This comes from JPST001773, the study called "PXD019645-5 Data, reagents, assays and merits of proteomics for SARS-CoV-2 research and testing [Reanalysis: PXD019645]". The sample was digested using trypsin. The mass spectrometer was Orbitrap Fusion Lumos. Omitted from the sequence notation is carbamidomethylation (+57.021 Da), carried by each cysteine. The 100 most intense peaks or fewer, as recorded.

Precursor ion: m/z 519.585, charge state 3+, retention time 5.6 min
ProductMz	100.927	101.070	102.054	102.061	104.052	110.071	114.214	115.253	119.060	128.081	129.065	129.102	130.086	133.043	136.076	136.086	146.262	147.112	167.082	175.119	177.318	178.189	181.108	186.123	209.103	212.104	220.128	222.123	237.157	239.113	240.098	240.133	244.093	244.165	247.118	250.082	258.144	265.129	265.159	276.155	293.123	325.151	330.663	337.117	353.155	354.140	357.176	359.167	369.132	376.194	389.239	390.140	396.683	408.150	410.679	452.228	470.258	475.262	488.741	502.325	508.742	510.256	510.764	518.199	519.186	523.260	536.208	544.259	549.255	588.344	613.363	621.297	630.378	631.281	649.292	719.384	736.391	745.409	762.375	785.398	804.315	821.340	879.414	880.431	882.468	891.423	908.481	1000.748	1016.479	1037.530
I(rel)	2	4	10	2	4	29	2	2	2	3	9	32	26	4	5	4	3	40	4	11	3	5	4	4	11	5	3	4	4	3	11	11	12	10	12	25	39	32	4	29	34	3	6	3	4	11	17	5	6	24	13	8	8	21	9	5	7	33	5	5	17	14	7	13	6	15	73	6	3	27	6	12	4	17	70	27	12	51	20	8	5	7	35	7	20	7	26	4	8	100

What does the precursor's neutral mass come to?
1555.733 Da, obtained as 3 × (m/z − 1.00728).

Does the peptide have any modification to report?
Modifications to report: none.

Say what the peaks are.
175.119: y1 +R | 376.194: y3 +SN | 475.262: y4 +V | 588.344: y5 +L | 719.384: y6 +M | 879.414: y7 +C | 1016.479: y8 +H | 508.742: y8++ | 544.259: y9++ +A | 359.167: y3-NH3 | 239.113: b2-H2O | 240.098: b2-NH3 | 353.155: b3-H2O | 354.140: b3-NH3 | 452.228: b4-H2O | 523.260: b5-H2O | 330.663: b6-H2O++ | 821.340: b7-NH3 | 410.679: b7-H2O++ | 101.070: a1 | 369.132: internal-AHC | 104.052: immonium M | 110.071: immonium H | 133.043: immonium C(cam)

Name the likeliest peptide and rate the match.
QQNVAHCMLVSNR
Probability correct: 0.99